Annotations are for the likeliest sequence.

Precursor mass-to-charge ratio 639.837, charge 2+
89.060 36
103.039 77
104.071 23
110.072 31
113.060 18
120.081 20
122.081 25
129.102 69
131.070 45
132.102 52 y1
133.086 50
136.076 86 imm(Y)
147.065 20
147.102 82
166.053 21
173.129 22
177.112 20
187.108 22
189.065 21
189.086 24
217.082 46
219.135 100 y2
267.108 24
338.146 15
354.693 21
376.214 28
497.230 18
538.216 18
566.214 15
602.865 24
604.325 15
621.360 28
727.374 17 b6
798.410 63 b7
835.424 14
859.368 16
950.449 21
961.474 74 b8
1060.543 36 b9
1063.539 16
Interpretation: KENQNIAYVSL
Probability: 99%
Close rivals: none in contention
Mods: none
Monoisotopic mass: 1277.6616 Da
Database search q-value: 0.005
From protein: WD repeat-containing protein 76 (WDR76, Q9H967)
Protein's organism: Homo sapiens
Precursor neutral mass: 1277.659 Da

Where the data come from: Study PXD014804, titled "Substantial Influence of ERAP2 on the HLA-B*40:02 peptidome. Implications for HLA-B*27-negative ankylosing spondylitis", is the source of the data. Derived from Homo sapiens. Conditions of this sample: strain: HMy2.C1R transfected with HLA-B*40:02; material: B lymphoblastoid cells; extract: HLA class I-bound peptides (W6/32 immunoaffinity, acid elution). These peptides were analyzed without prior protease digestion. Spectra were acquired by HCD fragmentation; the instrument was Q Exactive.